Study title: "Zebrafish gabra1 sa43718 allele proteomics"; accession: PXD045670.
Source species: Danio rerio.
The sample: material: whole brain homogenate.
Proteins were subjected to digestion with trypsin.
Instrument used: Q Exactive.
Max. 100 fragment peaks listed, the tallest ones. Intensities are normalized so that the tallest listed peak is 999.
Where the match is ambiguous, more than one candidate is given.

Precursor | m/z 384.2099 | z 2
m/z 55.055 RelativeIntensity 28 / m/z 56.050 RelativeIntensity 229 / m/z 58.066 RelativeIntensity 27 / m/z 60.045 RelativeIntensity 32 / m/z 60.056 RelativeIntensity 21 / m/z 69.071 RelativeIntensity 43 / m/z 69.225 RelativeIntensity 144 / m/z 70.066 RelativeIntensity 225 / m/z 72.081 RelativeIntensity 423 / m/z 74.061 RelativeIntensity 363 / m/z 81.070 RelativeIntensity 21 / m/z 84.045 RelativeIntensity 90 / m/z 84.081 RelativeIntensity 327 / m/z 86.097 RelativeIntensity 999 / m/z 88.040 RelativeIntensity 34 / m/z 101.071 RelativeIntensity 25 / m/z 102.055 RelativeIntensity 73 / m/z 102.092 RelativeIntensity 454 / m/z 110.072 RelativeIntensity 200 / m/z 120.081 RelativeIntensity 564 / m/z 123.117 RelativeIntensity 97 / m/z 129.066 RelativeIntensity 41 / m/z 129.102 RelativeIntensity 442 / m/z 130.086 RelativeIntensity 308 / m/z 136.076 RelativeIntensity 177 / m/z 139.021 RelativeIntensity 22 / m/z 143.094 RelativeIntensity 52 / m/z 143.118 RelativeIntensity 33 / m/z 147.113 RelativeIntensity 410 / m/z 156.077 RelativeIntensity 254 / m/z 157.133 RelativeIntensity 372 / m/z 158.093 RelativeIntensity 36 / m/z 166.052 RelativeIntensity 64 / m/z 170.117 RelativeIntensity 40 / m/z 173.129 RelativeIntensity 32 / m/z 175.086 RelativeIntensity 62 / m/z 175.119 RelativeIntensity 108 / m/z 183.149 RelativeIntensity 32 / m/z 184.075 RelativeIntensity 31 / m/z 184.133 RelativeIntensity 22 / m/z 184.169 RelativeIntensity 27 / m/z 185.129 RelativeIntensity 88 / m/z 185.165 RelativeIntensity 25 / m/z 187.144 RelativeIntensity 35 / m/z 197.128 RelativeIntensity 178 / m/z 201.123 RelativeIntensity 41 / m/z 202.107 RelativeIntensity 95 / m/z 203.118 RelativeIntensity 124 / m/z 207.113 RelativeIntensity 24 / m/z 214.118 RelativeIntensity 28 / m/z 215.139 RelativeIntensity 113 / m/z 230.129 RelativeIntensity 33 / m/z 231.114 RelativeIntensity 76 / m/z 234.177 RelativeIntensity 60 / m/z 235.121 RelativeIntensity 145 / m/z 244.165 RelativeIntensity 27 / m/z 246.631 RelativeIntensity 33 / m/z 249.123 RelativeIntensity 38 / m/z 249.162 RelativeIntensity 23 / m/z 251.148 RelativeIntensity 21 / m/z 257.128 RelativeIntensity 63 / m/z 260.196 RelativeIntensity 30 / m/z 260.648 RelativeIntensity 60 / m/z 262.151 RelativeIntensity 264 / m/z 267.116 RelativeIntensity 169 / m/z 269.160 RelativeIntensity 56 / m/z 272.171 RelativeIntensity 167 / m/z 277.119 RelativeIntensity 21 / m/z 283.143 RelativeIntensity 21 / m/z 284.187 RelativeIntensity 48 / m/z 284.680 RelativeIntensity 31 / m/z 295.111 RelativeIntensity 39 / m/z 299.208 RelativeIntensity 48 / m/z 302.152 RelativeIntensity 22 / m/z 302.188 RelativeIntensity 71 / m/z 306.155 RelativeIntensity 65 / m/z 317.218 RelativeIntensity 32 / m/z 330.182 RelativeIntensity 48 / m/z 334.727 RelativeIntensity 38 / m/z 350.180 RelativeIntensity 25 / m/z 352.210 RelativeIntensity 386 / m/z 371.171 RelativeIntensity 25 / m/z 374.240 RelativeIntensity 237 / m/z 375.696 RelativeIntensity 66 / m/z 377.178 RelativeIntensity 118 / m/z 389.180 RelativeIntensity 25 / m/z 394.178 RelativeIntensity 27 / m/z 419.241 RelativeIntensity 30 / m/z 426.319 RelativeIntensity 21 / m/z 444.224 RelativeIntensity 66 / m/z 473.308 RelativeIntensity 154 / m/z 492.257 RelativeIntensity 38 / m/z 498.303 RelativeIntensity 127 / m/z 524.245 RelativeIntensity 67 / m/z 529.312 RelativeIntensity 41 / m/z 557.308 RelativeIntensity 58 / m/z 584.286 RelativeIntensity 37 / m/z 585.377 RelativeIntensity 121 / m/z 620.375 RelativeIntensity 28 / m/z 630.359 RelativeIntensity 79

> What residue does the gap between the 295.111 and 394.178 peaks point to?
The spacing comes out at 99.067. That corresponds to valine (V), residue mass 99.068.

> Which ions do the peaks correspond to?
147.113 → y1+ +K
260.196 → y2+ +I
317.218 → y3+ +G
374.240 → y4+ +G
473.308 → y5+ +V
620.375 → y6+ +F
295.111 → b2+ +M[Oxidation]F
394.178 → b3+ +V
129.102 → y1-H2O+
130.086 → y1-NH3+
299.208 → y3-H2O+
231.114 → b2-CH4SO+
330.182 → b3-CH4SO+
444.224 → b5-CH4SO+
557.308 → b6-CH4SO+
267.116 → a2+
352.210 → p-CH4SO++
375.696 → p-NH3++
214.118 → internal VGG
72.081 → Imm-V
84.081 → Imm-K-NH3
86.097 → Imm-L/I
120.081 → Imm-F

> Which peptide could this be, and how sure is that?
1) M[Oxidation]FVGGIK, 0.99